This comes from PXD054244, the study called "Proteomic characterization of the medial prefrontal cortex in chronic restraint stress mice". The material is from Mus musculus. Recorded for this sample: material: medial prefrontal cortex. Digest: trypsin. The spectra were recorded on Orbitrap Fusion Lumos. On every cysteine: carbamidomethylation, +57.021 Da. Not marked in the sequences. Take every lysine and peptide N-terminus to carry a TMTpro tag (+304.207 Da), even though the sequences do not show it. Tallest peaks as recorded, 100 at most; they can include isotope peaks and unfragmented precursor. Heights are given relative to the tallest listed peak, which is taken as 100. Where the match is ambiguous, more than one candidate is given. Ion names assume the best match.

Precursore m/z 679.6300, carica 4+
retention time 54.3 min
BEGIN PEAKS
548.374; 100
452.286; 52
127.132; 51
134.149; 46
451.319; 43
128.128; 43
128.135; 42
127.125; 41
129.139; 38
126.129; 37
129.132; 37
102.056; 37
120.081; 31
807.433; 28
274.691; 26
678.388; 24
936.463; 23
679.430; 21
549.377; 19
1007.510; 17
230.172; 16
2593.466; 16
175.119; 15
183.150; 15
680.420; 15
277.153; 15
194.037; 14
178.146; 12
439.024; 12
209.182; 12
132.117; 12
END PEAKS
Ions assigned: 102.056 (immonium E), 120.081 (immonium F), 126.129 (tag reporter), 127.125 (tag reporter), 127.132 (tag reporter), 128.128 (tag reporter), 128.135 (tag reporter), 129.132 (tag reporter), 129.139 (tag reporter), 134.149 (tag reporter), 274.691 (y2++), 451.319 (y1), 452.286 (b1), 548.374 (y2), 549.377 (y2 iso1), 807.433 (b4), 936.463 (b5), 1007.510 (b6)
Call: FPEEEAPSTVLSQSLFTPK, probability 90%
Modifications: only the fixed ones; Chemical formula: C112[13C]14H197N23[15N]4O38; Explained intensity: 78%; From protein: Dolichyl-diphosphooligosaccharide--protein glycosyltransferase subunit 2 (Rpn2, Q9DBG6)